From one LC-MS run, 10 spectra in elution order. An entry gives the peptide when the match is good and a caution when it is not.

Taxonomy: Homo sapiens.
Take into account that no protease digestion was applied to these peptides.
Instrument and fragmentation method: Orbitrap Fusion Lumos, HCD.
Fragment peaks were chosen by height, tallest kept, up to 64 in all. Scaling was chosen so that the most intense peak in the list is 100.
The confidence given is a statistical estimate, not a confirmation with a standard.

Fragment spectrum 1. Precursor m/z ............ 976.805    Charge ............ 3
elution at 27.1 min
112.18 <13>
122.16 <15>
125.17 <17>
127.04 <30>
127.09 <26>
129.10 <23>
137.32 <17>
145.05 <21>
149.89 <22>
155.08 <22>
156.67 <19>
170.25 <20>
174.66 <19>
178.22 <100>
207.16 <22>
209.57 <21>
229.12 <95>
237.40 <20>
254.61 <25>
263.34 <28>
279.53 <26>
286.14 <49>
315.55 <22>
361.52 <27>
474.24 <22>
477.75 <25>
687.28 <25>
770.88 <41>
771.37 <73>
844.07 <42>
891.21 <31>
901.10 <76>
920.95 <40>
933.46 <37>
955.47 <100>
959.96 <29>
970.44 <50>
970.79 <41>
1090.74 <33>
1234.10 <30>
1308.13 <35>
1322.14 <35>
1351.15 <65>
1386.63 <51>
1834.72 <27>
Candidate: no peptide assigned
Neutral mass: 2927.393 Da

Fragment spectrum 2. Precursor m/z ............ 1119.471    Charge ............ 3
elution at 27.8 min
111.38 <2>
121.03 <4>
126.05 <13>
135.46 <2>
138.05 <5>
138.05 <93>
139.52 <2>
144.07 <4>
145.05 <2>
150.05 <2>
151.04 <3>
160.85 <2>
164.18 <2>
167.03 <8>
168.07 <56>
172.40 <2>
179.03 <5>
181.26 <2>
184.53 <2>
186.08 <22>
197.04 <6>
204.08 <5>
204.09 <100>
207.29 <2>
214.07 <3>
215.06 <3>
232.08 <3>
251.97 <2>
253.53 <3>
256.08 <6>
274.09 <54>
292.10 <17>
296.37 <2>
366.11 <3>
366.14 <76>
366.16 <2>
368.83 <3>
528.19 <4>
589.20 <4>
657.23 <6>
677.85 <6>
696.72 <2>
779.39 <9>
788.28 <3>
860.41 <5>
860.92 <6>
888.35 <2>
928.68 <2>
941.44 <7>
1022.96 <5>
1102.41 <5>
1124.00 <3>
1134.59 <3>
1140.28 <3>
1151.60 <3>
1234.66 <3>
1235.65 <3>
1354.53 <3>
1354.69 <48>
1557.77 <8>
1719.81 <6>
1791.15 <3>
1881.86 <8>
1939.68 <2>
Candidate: no peptide assigned
Neutral mass: 3355.391 Da

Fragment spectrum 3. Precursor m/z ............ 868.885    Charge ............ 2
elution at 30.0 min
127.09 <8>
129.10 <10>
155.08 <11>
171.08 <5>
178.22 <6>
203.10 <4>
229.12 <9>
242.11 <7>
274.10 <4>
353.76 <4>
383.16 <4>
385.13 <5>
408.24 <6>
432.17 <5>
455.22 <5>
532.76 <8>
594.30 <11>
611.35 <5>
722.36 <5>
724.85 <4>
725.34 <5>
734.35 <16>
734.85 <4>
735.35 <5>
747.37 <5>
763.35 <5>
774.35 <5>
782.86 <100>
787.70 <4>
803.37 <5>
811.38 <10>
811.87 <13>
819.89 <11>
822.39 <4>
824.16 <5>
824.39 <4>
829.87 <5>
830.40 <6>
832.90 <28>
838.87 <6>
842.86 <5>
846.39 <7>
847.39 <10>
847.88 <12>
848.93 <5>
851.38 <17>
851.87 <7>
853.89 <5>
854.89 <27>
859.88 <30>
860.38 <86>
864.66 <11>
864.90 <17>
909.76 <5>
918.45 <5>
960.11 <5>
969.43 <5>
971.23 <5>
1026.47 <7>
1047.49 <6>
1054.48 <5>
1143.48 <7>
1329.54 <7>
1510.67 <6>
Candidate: no reliable match
Neutral mass: 1735.755 Da

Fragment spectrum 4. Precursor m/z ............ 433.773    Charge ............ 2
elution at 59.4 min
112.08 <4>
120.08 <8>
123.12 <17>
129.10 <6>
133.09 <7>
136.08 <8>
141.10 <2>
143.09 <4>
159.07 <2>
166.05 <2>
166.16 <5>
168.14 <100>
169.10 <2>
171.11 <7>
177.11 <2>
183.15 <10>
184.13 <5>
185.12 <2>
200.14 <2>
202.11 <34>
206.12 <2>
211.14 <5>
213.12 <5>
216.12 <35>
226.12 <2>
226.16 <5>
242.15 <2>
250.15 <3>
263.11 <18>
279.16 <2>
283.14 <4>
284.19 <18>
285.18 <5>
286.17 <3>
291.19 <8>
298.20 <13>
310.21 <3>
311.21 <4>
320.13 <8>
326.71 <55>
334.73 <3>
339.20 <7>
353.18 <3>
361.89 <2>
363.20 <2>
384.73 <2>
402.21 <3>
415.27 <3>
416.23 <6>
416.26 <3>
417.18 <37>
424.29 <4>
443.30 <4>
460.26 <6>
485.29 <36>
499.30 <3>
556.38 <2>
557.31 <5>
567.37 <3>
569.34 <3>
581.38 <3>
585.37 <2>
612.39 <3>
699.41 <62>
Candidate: unidentified
Neutral mass: 865.531 Da

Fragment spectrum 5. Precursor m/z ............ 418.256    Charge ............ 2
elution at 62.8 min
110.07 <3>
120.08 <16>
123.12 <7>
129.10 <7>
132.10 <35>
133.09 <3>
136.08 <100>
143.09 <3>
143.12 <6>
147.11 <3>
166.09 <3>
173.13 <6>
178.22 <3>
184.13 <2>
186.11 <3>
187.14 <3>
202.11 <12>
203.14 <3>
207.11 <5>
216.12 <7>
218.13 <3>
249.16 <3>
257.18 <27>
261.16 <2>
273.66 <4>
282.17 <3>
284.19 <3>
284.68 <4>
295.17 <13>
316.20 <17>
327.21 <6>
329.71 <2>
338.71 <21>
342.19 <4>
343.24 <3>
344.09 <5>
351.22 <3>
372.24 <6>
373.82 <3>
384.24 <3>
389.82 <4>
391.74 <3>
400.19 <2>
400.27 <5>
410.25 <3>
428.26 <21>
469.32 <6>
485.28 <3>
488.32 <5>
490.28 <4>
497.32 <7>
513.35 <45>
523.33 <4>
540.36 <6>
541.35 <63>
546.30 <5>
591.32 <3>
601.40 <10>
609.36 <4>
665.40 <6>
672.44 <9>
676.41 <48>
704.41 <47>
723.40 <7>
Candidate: unknown
Neutral mass: 834.497 Da

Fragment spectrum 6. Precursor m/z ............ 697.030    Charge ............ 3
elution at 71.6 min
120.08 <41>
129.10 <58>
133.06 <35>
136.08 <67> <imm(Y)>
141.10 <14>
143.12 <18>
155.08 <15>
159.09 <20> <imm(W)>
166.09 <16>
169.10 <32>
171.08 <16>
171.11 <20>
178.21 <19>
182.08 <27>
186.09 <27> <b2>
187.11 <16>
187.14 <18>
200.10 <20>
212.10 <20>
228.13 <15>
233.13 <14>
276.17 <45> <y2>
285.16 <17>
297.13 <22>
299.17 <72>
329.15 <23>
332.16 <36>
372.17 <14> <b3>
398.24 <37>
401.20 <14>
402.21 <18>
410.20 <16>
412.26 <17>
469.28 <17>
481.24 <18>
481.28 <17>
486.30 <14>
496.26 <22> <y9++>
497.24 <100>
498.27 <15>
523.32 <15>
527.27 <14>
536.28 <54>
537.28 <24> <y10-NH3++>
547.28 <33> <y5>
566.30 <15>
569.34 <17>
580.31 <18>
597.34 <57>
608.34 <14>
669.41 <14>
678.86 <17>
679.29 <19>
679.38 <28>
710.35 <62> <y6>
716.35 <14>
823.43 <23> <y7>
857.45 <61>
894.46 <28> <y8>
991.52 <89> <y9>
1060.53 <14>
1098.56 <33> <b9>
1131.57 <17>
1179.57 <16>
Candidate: GQWLQEEKVPAIYGVDTR (0.90)
Chemical formula: C94H145N25O29
Calculated mass: 2088.0640 Da
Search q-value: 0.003
From protein: Carbamoyl-phosphate synthase [ammonia], mitochondrial (CPS1, P31327)
Neutral mass: 2088.068 Da

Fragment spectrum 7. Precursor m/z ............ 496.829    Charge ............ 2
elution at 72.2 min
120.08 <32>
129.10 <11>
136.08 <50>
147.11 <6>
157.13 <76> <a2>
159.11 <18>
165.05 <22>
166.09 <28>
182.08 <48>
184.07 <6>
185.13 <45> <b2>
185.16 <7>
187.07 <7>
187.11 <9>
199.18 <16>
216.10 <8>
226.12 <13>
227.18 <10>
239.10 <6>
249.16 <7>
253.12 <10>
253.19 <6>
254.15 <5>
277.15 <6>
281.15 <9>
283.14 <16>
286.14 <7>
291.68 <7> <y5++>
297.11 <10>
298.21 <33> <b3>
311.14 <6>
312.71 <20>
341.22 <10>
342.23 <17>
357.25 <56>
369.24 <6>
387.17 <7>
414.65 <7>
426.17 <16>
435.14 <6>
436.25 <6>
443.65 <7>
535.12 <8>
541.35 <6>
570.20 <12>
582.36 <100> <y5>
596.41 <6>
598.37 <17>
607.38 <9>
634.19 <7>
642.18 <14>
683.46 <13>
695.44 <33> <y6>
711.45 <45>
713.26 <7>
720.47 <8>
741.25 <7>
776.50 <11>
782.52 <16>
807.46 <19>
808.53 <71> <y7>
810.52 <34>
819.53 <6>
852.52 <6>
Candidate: LALLLHLSL (0.15); alternatively ALLILLIHS (0.10)
Neutral mass: 991.643 Da
Probable second peptide in the scan: SQIRLIVY, charge 2, m/z 496.30; its peaks: 182.08 = y1 | 216.10 = b2 | 281.15 = y2 | 598.37 = b5 | 711.45 = b6 | 776.50 = y6 | 810.52 = b7

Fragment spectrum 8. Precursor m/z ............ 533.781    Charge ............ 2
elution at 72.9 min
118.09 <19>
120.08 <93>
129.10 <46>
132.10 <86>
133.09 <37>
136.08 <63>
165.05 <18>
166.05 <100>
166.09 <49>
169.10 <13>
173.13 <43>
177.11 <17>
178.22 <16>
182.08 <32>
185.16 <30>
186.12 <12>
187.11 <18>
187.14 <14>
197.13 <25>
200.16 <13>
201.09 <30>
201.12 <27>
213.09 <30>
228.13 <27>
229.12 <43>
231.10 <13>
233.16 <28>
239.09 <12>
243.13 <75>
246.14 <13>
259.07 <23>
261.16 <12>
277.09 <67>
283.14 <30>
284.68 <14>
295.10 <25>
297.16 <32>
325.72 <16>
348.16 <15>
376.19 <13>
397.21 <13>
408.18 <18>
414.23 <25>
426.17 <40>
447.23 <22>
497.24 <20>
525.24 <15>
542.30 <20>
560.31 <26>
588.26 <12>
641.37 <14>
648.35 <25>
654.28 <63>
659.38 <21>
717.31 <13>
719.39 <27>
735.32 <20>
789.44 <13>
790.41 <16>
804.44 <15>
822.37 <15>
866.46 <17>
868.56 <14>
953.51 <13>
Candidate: unidentified
Neutral mass: 1065.547 Da
Part of the spectrum fits: YFDVEPAQV, charge 2, m/z 534.26; its peaks: 118.09 = y1 | 246.14 = y2 | 414.23 = y4 | 426.17 = b3 | 525.24 = b4 | 654.28 = b5 | 822.37 = b7

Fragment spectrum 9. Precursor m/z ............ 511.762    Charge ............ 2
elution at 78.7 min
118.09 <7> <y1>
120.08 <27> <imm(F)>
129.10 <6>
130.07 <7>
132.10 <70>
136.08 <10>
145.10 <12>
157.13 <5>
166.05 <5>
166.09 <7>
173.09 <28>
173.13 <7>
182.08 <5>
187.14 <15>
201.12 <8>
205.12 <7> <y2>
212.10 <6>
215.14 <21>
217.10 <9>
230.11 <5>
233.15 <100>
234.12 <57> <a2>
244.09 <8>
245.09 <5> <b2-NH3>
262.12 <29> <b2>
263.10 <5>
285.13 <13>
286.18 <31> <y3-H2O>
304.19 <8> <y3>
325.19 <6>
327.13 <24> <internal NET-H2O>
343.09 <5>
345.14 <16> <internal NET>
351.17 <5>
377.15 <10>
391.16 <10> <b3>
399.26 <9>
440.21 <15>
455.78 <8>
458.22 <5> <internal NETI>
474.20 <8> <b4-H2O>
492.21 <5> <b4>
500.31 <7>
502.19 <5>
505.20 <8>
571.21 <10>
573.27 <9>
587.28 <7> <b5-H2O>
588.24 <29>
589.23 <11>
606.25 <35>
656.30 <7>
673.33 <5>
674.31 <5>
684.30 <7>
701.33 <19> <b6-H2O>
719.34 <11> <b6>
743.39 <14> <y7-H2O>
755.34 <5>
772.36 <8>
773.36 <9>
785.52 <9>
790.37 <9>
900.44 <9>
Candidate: FNETINVSV (0.95)
Chemical formula: C45H71N11O16
Calculated mass: 1021.5080 Da
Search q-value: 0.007
From protein: Cobalamin binding intrinsic factor (CBLIF, P27352)
Neutral mass: 1021.509 Da

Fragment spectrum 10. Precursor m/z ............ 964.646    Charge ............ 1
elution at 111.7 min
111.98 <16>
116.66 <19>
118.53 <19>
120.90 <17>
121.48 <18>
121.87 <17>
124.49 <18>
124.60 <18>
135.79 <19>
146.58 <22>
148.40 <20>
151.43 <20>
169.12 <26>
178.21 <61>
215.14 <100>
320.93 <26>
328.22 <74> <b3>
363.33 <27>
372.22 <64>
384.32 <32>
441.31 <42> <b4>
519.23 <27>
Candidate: LLTLVPPLV (0.45)
Neutral mass: 963.639 Da